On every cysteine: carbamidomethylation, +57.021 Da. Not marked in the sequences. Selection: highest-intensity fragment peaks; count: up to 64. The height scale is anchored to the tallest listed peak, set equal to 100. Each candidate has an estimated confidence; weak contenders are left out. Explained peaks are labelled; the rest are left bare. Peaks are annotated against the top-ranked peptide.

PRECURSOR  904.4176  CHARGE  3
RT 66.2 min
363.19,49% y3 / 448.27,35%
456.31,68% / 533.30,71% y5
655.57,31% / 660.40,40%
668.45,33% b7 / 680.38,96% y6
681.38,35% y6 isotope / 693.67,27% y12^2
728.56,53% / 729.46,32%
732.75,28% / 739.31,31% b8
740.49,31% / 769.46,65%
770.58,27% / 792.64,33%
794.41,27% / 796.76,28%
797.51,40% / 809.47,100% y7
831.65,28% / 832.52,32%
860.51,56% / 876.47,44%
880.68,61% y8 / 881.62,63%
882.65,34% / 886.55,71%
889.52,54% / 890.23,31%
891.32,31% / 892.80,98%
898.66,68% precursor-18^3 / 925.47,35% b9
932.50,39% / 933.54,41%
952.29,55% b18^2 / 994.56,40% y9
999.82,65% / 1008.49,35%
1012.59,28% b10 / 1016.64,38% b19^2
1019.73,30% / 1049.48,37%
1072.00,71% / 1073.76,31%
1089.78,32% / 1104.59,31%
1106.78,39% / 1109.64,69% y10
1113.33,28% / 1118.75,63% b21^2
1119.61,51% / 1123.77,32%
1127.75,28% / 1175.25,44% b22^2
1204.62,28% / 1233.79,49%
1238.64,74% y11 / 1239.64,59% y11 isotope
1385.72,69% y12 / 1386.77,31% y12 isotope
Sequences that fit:
1) NADGRGPAWSNSLFEDNAEFGLGMR, 99%
PTMs: none
Formula: C116H171N35O39S
Error: +4.3 ppm
Backbone bonds with an ion: 14 of 24
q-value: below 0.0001
Measured neutral mass: 2710.231 Da

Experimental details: Sample source (organism): Cutibacterium granulosum DSM 20700. Proteins were proteolysed with trypsin. Instrument = Orbitrap Fusion Lumos; fragmentation = CID. Fragments were measured at unit resolution, so match them within 0.5 m/z.